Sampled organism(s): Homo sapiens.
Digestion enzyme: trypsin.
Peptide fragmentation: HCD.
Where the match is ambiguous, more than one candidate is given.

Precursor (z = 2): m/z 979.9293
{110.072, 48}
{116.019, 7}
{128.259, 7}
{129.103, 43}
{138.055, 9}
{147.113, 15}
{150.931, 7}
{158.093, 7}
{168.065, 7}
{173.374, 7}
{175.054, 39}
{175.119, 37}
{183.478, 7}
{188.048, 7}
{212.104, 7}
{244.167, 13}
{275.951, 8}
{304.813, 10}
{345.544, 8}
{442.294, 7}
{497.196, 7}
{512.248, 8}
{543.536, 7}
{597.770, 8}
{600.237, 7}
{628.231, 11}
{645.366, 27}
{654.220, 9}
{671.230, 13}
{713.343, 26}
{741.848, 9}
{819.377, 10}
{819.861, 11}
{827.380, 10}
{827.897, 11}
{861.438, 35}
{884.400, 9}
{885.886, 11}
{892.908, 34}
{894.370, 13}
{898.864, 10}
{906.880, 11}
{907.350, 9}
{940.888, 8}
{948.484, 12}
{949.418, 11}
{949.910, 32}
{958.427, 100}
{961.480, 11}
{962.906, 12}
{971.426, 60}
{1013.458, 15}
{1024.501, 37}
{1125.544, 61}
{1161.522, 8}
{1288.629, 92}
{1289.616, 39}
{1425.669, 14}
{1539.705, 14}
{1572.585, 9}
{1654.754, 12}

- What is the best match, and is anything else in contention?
  [Carbamyl]-MMNGGHYTYSENRVEK (confidence 99%)

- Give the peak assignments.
  110.072 (imm. H); 129.103 (y1-H2O); 147.113 (y1); 175.054 (b1); 645.366 (y5); 654.220 (b6-NH3); 671.230 (b6); 713.343 (y11(2+)); 741.848 (y12(2+)); 827.380 (y14(2+)); 861.438 (y7); 884.400 (y15-NH3(2+)); 892.908 (y15(2+)); 906.880 (b15(2+)); 971.426 (parent-NH3(2+)); 1024.501 (y8); 1125.544 (y9); 1288.629 (y10); 1425.669 (y11); 1539.705 (y13)

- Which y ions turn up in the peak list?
  y1, y5, y7, y8, y9, y10, y11, y12, y13, y14 and y15.